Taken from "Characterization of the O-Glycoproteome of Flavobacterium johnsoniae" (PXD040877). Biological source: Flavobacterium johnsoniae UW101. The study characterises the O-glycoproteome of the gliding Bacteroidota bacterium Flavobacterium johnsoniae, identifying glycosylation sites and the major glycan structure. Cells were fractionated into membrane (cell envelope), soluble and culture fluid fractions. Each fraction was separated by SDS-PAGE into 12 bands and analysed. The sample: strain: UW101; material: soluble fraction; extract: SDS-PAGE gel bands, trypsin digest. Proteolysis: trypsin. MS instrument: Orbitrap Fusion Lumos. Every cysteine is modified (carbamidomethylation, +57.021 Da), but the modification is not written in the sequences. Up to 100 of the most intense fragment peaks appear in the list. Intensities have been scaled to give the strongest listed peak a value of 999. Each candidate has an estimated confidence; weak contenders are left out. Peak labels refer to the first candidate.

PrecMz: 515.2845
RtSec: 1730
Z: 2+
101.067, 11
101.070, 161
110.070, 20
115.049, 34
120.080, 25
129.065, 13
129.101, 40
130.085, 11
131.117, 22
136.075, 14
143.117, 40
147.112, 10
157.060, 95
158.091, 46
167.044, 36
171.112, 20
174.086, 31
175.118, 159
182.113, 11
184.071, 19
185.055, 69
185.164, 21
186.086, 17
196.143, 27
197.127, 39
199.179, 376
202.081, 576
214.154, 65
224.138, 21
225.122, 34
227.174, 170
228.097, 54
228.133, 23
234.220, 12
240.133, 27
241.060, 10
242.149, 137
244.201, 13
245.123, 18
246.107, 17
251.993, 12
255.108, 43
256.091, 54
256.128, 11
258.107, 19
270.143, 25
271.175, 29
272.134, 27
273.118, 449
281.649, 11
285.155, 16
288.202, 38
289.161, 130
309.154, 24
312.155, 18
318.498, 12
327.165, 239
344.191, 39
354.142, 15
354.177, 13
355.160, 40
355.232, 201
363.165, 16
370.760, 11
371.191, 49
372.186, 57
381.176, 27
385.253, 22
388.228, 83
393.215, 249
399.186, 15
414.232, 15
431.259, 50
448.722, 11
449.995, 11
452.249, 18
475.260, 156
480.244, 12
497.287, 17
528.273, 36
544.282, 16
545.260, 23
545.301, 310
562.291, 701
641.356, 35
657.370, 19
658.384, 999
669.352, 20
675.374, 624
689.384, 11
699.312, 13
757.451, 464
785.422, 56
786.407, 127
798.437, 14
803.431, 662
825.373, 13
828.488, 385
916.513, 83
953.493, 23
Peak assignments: 175.118 [y1], 288.202 [y2], 431.259 [y3], 545.301 [y4], 658.384 [y5], 757.451 [y6], 828.488 [y7], 202.081 [b2], 273.118 [b3], 372.186 [b4], 158.091 [y1-17], 271.175 [y2-17], 414.232 [y3-17], 528.273 [y4-17], 641.356 [y5-17], 184.071 [b2-18], 185.055 [b2-17], 255.108 [b3-18], 256.091 [b3-17], 354.177 [b4-18], 355.160 [b4-17], 174.086 [a2], 245.123 [a3], 344.191 [a4], 143.117 [int. AV-28], 171.112 [int. AV], 186.086 [int. NA], 228.133 [int. IN], 258.107 [int. NE(me)], 285.155 [int. NAV], 371.191 [int. INE(me)]
Best hit: SNAVINE(me)IR (high, 90%)
Modified residues: methylation on E7
Calculated mass: 1028.5615 Da
Error: -6.8 ppm
Share of listed intensity explained: 44%
Cleavages seen: 7 of 8
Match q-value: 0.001
From protein: UspA domain protein (Fjoh_3232, A5FEX1)
Protein's organism: Flavobacterium johnsoniae
Observed mass: 1028.554 Da
Stretches of unproven order: S1-N2